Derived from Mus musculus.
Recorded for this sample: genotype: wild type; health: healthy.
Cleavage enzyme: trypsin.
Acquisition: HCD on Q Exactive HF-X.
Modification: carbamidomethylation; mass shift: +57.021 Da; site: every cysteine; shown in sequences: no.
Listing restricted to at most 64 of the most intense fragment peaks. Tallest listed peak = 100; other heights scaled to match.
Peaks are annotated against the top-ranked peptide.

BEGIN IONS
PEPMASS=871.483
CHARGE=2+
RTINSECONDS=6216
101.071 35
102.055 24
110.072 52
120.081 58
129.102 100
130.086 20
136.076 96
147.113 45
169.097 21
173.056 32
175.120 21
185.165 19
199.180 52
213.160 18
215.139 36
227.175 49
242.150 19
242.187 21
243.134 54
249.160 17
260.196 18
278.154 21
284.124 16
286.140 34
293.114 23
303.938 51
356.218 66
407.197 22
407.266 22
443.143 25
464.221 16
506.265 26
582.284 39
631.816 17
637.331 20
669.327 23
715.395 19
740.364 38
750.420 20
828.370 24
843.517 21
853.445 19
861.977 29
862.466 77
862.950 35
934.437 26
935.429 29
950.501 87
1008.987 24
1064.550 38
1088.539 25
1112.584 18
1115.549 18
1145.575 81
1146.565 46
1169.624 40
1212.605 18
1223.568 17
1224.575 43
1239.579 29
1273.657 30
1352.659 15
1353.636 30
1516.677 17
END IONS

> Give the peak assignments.
147.113 (y_1), 278.154 (y_2), 407.197 (y_3), 464.221 (y_4), 1088.539 (y_9), 1145.575 (y_10), 1273.657 (y_11), 637.331 (y_11 2+), 750.420 (y_13 2+), 243.134 (b_2), 356.218 (b_3), 129.102 (y_1-H2O), 130.086 (y_1-NH3), 102.055 (a_1), 215.139 (a_2), 862.466 (p-H2O 2+)

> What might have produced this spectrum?
EILLKGPDWILGEMK (very strong)

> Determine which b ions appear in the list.
b2 and b3.

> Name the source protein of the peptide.
NADH dehydrogenase [ubiquinone] flavoprotein 1, mitochondrial (Ndufv1, Q91YT0), residues 67 to 81.

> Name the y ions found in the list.
y1, y2, y3, y4, y9, y10, y11 and y13.